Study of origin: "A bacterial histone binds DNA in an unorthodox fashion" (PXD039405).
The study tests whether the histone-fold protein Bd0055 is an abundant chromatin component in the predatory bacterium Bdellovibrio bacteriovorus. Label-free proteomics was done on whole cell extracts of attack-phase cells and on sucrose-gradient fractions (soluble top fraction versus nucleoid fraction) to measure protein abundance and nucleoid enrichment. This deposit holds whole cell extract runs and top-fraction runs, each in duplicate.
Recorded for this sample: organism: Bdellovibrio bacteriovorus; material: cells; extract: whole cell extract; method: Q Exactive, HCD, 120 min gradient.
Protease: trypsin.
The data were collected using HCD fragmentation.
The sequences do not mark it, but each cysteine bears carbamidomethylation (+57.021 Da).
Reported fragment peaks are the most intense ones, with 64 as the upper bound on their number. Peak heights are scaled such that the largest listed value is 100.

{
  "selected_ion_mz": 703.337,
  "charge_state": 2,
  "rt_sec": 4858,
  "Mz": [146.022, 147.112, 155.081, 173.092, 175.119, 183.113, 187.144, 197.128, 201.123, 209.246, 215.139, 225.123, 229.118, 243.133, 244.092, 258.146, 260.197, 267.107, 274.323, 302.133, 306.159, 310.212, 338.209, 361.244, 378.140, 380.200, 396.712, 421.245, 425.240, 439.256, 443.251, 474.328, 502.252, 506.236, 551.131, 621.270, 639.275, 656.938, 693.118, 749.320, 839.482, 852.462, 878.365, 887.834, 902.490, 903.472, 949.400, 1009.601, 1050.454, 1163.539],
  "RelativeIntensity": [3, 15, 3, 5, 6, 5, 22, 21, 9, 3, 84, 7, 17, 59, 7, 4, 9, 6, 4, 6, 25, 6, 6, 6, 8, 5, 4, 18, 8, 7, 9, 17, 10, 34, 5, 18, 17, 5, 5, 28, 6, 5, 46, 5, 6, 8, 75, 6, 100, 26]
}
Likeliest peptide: ELLTAEQDAEMR
ID confidence: 99%
Mods: none
Elemental formula: C57H96N16O23S
Backbone bonds with an ion: 9 of 11
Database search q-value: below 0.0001
From protein: Peptide chain release factor 1 (prfA, Q6MRK9)
Assigned peaks:
175.12	y1
306.16	y2
506.24	y4
621.27	y5
749.32	y6
878.37	y7
949.40	y8
1050.45	y9
1163.54	y10
243.13	b2
225.12	b2-H2O
338.21	b3-H2O
439.26	b4-H2O
215.14	a2
155.08	int TA-H2O
173.09	int TA
244.09	int QD
302.13	int TAE